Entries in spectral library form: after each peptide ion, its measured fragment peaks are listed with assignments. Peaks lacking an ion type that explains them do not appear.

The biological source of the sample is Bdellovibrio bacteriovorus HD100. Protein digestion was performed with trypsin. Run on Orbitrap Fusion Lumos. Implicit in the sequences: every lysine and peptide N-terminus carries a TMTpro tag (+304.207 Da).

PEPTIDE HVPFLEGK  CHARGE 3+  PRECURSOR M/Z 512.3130
994.58[3%] y6,
897.53[7%] y5,
785.46[4%] b4,
757.46[2%] a4,
750.47[25%] y4,
732.46[1%] y4-H2O,
637.38[41%] y3,
619.37[7%] y3-H2O,
541.34[82%] b2,
508.34[47%] y2,
497.80[2%] y6^2+,
451.32[53%] y1,
442.27[100%] b1,
414.28[20%] a1,
393.23[16%] b4^2+,
358.21[8%] int PFL,
319.70[19%] b3^2+,
305.21[11%] tag ion,
271.17[16%] b2^2+,
245.13[26%] int PF,
221.64[8%] b1^2+,
217.13[35%] int PF-CO,
120.08[24%] imm(F)
Confidence: confident, 99%

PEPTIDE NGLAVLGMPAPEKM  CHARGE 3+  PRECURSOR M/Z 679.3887
1060.61[7%] b8,
1032.62[3%] a8,
976.54[31%] y6,
929.57[39%] b7,
879.50[10%] y5,
872.55[14%] b6,
827.50[3%] int PAPEK,
808.45[65%] y4,
759.47[62%] b5,
731.47[7%] a5,
660.40[100%] b4,
659.40[10%] int PEK,
632.41[5%] a4,
589.36[29%] b3,
582.36[26%] y2,
561.37[5%] a3,
476.28[9%] b2,
404.73[21%] y4^2+,
305.21[15%] tag ion,
270.18[5%] int VLG
Confidence: confident, 99%

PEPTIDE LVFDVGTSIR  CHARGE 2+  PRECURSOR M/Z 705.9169
993.53[13%] y9,
935.55[4%] b6,
894.46[12%] y8,
878.53[7%] b5,
779.46[41%] b4,
696.91[8%] precursor-H2O^2+,
632.37[84%] y6,
615.34[4%] y6-NH3,
533.30[9%] y5,
517.37[16%] b2,
418.30[100%] b1,
390.30[39%] a1,
305.21[34%] tag ion,
288.20[4%] y2,
271.18[5%] y2-NH3,
175.12[15%] y1
Confidence: confident, 99%

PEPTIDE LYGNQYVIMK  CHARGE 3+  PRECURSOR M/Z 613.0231
1043.55[12%] b6,
1026.52[11%] b6-NH3,
880.49[81%] b5,
752.43[38%] b4,
695.45[46%] y3,
638.38[30%] b3,
582.36[74%] y2,
581.36[48%] b2,
451.32[100%] y1,
418.30[60%] b1,
305.21[29%] tag ion
Confidence: confident, 99%

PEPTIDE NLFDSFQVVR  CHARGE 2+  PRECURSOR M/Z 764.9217
1255.66[6%] b8,
1156.59[16%] b7,
1128.60[2%] a7,
1110.59[13%] y9,
1028.54[13%] b6,
1010.52[3%] b6-H2O,
1000.54[3%] a6,
997.51[14%] y8,
881.47[19%] b5,
863.46[8%] b5-H2O,
850.44[11%] y7,
833.41[3%] y7-NH3,
794.43[30%] b4,
756.41[11%] precursor-NH3^2+,
755.92[5%] precursor-H2O^2+,
735.41[100%] y6,
717.40[3%] y6-H2O,
679.41[6%] b3,
651.41[2%] a3,
648.38[3%] y5,
532.34[12%] b2,
504.34[4%] a2,
501.31[4%] y4,
484.29[2%] y4-NH3,
478.19[2%] int DSFQ,
462.23[4%] int SFQV,
419.26[20%] b1,
391.26[4%] a1,
373.26[5%] y3,
363.16[5%] int SFQ,
356.23[2%] y3-NH3,
305.21[6%] tag ion,
276.13[3%] int FQ,
274.19[3%] y2,
257.16[5%] y2-NH3,
175.12[21%] y1
Confidence: confident, 99%

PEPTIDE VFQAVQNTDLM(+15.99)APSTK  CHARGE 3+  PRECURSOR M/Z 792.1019
1307.69[7%] b9,
1091.62[5%] b7,
977.57[22%] b6,
954.53[9%] y6,
890.53[6%] y6-CH4SO,
849.51[67%] b5,
821.52[5%] a5,
807.49[25%] y5,
750.45[59%] b4,
736.45[100%] y4,
679.41[28%] b3,
639.40[22%] y3,
552.37[19%] y2,
551.35[11%] b2,
459.18[13%] int QNTD,
451.32[23%] y1,
404.28[23%] b1,
404.25[5%] y5^2+,
376.29[4%] a1,
368.73[15%] y4^2+,
331.12[5%] int NTD,
305.21[14%] tag ion,
261.13[4%] int LM(+15.99),
243.11[4%] int QN,
228.13[3%] int VQ,
219.08[3%] int M(+15.99)A,
216.10[5%] int NT
Confidence: confident, 99%